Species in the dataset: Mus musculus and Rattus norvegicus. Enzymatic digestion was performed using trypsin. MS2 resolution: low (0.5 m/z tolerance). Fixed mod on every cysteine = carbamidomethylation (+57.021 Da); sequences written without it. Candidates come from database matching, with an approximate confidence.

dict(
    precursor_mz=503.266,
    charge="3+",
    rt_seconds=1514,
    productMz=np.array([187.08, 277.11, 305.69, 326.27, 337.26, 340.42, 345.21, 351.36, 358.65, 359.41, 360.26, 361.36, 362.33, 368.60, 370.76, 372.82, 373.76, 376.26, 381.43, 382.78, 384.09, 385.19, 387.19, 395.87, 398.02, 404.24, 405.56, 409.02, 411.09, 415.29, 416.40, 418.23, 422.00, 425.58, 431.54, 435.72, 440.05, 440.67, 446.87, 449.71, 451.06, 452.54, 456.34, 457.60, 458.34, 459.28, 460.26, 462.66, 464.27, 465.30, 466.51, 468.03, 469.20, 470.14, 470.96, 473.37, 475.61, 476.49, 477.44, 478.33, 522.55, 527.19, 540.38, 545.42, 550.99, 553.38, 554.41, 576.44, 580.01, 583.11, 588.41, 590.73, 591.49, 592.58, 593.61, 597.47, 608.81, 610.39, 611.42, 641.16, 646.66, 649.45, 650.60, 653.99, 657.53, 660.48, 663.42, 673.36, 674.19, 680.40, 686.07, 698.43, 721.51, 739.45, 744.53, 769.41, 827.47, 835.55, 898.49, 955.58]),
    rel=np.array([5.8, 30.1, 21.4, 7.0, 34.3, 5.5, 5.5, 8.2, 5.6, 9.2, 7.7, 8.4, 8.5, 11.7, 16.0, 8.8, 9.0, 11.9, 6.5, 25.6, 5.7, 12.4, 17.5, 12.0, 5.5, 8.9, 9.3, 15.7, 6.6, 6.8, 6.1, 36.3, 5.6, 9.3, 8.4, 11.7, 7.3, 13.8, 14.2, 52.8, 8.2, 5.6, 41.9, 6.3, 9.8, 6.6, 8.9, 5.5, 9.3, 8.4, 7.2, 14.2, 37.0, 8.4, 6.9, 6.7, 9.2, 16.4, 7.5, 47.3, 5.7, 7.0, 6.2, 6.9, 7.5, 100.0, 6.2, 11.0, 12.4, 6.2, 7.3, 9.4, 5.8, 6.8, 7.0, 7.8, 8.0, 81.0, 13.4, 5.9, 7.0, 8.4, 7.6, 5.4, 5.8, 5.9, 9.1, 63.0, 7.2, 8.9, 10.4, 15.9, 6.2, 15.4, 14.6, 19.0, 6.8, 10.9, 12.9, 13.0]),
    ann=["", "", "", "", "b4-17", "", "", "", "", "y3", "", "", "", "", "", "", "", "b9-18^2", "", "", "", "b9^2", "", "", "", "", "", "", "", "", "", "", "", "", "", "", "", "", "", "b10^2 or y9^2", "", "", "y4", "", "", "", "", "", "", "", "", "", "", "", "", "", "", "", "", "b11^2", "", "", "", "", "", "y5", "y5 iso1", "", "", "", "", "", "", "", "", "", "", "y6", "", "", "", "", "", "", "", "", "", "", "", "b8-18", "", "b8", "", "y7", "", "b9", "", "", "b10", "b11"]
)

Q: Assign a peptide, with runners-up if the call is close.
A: GPAKGEASAEGPPLAR (confident)

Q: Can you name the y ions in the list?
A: y3, y4, y5, y6 and y7.